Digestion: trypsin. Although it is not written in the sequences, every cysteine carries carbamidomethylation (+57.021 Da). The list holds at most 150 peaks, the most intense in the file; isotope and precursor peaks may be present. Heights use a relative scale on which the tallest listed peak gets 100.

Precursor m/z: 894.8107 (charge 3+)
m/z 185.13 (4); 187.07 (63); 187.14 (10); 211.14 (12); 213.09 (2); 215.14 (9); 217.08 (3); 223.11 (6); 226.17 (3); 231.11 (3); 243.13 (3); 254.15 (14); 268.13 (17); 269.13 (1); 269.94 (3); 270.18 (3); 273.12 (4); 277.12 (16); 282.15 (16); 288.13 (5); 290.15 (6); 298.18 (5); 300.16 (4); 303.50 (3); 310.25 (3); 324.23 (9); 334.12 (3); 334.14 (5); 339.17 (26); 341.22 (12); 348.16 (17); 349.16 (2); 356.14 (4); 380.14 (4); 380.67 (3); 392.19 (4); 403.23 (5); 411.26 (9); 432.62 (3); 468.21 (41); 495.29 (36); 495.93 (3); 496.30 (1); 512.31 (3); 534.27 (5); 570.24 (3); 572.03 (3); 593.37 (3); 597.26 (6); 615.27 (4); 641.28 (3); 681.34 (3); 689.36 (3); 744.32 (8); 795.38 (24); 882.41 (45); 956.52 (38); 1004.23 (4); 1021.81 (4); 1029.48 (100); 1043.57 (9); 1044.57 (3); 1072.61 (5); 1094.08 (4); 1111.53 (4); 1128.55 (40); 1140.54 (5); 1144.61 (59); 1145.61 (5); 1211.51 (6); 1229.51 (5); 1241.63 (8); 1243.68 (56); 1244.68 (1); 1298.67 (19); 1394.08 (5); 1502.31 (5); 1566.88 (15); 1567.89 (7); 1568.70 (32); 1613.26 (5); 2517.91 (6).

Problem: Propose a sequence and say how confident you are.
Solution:
  [Gln->pyro-Glu]-QGIGEFEAITSPLLVTSPHNLPGPPK (confident)

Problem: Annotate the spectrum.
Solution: int AI at 185.13; int GE at 187.07; int PL at 211.14; a3 at 254.15; int EF at 277.12; b3 at 282.15; int SPL at 298.18; int IGE at 300.16; int PLL at 324.23; int GEF at 334.14; b4 at 339.17; y3 at 341.22; int FEA at 348.16; int FEA iso1 at 349.16; int SPLL at 411.26; b5 at 468.21; y5 at 495.29; y5 iso1 at 496.30; b6-H2O at 597.26; b6 at 615.27; b7 at 744.32; y9 at 956.52; b10 at 1029.48; y10 at 1043.57; y10 iso1 at 1044.57; y11 at 1144.61; y11 iso1 at 1145.61; y12 at 1243.68; y12 iso1 at 1244.68; y15 at 1566.88; y15 iso1 at 1567.89
Likely interfering peptide: LTPSTPEEVDASSELVFSNFMIDR (3+, m/z 895.43): b2 at 215.14; y2 at 290.15; y3 at 403.23; y4 at 534.27; y5 at 681.34; y6 at 795.38; y7 at 882.41; y9 at 1128.55; b11 at 1140.54; y10 at 1241.63